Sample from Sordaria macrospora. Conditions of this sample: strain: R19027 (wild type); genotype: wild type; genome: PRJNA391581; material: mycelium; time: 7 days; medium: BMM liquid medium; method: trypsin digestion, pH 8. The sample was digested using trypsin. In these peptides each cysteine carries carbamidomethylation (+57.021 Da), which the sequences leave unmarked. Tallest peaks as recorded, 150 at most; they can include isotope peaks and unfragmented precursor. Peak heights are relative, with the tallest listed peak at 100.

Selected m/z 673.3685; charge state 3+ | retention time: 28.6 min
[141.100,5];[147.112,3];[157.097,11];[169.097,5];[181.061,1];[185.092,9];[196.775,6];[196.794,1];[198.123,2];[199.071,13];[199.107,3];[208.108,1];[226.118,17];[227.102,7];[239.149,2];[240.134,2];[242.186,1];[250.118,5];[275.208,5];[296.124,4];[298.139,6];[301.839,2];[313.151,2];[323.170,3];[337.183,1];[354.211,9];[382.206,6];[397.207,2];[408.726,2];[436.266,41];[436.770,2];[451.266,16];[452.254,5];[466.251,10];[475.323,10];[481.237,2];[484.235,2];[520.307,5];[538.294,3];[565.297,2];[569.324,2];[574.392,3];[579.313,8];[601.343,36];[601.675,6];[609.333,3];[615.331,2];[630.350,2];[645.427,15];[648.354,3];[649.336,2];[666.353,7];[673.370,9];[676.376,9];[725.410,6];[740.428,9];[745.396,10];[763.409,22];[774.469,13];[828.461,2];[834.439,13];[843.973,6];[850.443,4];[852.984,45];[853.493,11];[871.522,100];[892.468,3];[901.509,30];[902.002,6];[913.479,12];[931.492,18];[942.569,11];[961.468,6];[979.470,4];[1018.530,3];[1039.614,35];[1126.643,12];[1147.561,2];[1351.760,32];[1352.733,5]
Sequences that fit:
1. (+42.01)-SSPPQKPQSPAPEAVSLKK 99%
Mods: acetylation on the N-terminus; Error: -0.4 ppm; From protein: Uncharacterized protein (SMACR_09998, A0A8S8ZAU1); Taxon: Sordaria macrospora; Measured neutral mass: 2017.084 Da; Order not shown by the fragments: P4-Q5, P7-Q8, S16-L17
Peak labels: 147.112 is y1, 275.208 is y2, 475.323 is y4, 574.392 is y5, 645.427 is y6, 774.469 is y7, 871.522 is y8, 436.266 is y8^2+, 942.569 is y9, 1039.614 is y10, 520.307 is y10^2+, 1126.643 is y11, 1351.760 is y13, 676.376 is y13^2+, 740.428 is y14^2+, 852.984 is y16^2+, 901.509 is y17^2+, 601.343 is y17^3+, 630.350 is y18^3+, 979.470 is b9, 1147.561 is b11, 843.973 is y16-18^2+, 199.071 is b2-18, 296.124 is b3-18, 649.336 is b6-18, 961.468 is b9-18, 481.237 is b9-18^2+, 673.370 is p^3+, 141.100 is internal PA-28, 157.097 is internal SP-28, 169.097 is internal PA, 185.092 is internal SP, 198.123 is internal PQ-28, 199.107 is internal PE-28, 226.118 is internal PQ, 227.102 is internal PE, 242.186 is internal LK, 298.139 is internal APE, 313.151 is internal PQS, 323.170 is internal PPQ, 354.211 is internal PQK, 397.207 is internal PEAV, 451.266 is internal PPQK, 484.235 is internal PEAVS, 565.297 is internal PAPEAV, 666.353 is internal PQKPQS, 436.770 is y8^2+ isotope, 601.675 is y17^3+ isotope, 853.493 is y16^2+ isotope